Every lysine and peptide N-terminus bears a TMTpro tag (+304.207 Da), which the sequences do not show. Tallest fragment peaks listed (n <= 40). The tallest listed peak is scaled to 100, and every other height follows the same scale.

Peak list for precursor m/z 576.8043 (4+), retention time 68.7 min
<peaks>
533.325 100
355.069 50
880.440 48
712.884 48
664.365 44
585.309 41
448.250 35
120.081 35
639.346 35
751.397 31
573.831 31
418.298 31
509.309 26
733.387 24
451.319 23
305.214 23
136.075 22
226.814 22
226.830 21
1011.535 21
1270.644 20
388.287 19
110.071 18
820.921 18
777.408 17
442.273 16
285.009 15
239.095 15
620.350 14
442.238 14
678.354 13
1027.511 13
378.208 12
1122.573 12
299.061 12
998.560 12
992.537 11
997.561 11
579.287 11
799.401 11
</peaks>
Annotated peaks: 110.071 (imm. H) | 120.081 (imm. F) | 305.214 (intact tag) | 418.298 (b1) | 448.250 (y4) | 509.309 (y6++) | 533.325 (b2) | 573.831 (y7++) | 585.309 (y5) | 639.346 (y8++) | 664.365 (b3) | 712.884 (y9++) | 733.387 (b4-H2O) | 751.397 (b4) | 777.408 (y10++) | 820.921 (y11++) | 880.440 (b5) | 1027.511 (b6)
Assignment: IDMSEFMEKHSVSR
Estimated probability: 0.99
Close rivals: none
Modifications: only the fixed ones
Monoisotopic mass: 2303.1899 Da
Mass error: -0.8 ppm
Residues the ladder does not order: S11-R14

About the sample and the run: Proteins were proteolysed with trypsin. Spectra were acquired on Orbitrap Fusion Lumos.